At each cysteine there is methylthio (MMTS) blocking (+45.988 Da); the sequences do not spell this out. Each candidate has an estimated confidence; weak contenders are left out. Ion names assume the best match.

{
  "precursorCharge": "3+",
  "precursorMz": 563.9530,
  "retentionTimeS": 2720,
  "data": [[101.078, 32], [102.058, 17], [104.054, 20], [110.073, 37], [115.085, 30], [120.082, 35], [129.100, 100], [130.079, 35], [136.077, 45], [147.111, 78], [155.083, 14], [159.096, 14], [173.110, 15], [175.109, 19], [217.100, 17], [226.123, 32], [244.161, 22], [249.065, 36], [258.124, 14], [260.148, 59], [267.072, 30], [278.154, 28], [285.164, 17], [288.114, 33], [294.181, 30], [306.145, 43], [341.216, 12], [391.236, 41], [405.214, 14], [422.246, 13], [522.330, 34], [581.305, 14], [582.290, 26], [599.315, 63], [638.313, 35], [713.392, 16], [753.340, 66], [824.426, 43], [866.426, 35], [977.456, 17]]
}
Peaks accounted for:
y1 +K 147.111
y2 +F 294.181
y5 +SEQ 638.313
y6 +D 753.340
y7 +I 866.426
b6 599.315
b8 +PQ 824.426
y3-NH3 405.214
y8-NH3 977.456
b6-H2O 581.305
b6-NH3 582.290
imm(F) 120.082
ID: KGVEQGPQIDSEQFK
Probability correct: 0.99
Modifications: none; Bonds covered: 6 of 14; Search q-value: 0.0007; Measured neutral mass: 1688.837 Da; Order taken from the database: K1-G6, P7-Q8, S11-Q13

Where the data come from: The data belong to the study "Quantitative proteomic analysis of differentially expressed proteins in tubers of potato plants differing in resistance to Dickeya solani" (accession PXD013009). Sample source (organism): Solanum tuberosum. Recorded for this sample: material: tuber tissue. Digestion protease: trypsin. Instrument for these spectra: Q Exactive.